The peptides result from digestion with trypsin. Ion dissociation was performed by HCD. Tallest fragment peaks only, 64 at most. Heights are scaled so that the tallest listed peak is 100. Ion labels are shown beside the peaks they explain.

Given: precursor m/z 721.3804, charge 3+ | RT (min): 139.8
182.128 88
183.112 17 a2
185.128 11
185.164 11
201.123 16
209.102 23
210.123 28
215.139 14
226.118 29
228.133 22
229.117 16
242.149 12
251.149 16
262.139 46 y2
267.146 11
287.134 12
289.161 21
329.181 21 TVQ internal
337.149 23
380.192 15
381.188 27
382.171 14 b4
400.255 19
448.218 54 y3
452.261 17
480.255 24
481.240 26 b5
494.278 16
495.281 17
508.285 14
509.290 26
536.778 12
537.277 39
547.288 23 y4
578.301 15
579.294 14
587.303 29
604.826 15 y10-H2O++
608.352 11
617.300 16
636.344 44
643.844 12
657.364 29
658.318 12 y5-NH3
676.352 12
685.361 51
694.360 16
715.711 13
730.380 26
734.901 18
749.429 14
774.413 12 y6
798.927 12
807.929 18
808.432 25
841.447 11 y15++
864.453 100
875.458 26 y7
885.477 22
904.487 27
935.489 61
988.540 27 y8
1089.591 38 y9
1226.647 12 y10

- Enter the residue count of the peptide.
  It contains 20 residues.

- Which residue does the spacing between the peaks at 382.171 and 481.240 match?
  The residue matching the gap of 99.069 is valine (V), residue mass 99.068.

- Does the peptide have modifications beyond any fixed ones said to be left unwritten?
  Yes. Reportable: cyclisation to pyroglutamate on the N-terminus.

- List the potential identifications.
  (pyro)-QVGNVGVLDAHTLTVQVWDK
ID confidence: 99%

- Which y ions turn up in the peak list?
  y2, y3, y4, y6, y7, y8, y9, y10 and y15.

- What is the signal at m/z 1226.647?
  The identity of the m/z 1226.647 peak is y10: the last 10 residues (HTLTVQVWDK), charge 1+.